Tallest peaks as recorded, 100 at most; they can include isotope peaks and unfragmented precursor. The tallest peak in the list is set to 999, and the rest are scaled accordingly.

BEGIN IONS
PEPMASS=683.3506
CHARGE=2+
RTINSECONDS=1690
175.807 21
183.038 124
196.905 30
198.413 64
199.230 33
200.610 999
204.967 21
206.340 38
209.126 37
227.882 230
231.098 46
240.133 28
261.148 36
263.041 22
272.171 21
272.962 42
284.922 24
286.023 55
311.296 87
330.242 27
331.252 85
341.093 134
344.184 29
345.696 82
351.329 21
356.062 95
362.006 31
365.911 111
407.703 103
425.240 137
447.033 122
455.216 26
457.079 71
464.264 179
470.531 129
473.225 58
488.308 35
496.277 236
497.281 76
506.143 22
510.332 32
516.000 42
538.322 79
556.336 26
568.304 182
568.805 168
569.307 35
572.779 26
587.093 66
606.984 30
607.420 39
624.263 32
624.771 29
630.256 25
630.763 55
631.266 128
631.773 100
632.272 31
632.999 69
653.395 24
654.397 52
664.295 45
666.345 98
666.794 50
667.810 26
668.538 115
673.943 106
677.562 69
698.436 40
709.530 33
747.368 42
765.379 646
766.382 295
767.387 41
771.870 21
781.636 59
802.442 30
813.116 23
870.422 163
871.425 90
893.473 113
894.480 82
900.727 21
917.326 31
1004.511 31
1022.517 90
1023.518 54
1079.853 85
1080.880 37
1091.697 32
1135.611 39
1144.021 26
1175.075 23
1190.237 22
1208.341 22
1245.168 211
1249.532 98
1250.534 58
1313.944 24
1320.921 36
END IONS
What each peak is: 231.098: b2 | 344.184: b3 | 455.216: b4-H2O | 473.225: b4 | 496.277: y4 | 497.281: y4+i | 568.304: y10^2 | 568.805: y10^2+i | 569.307: y10^2+2i | 747.368: y7-H2O | 765.379: y7 | 766.382: y7+i | 767.387: y7+2i | 870.422: b8 | 871.425: b8+i | 893.473: y8 | 894.480: y8+i | 1004.511: y9-H2O | 1022.517: y9 | 1023.518: y9+i | 1135.611: y10
Match: TQ(+0.98)IEKPGDYSVK
Posterior probability: 60%

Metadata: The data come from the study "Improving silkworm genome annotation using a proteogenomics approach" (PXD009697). The sample was obtained from Bombyx mori. Proteogenomic reannotation of the silkworm genome using about 9.8 million mass spectra pooled from earlier proteomics analyses of many silkworm tissues (silk glands, gonads, head, brain, endocrine glands, hemolymph, fat body, embryo) of domestic silkworm and posterior silk gland of wild silkworm. Spectra were searched to find new genes, splice variants and corrected gene models. Proteins extracted, separated by SDS-PAGE, in-gel digested; peptides analysed by shotgun nanoflow LC-MS/MS on an Ettan MDLC system coupled to an LTQ-Orbitrap. Protein digestion was performed with trypsin. The instrument in this experiment was LTQ Orbitrap.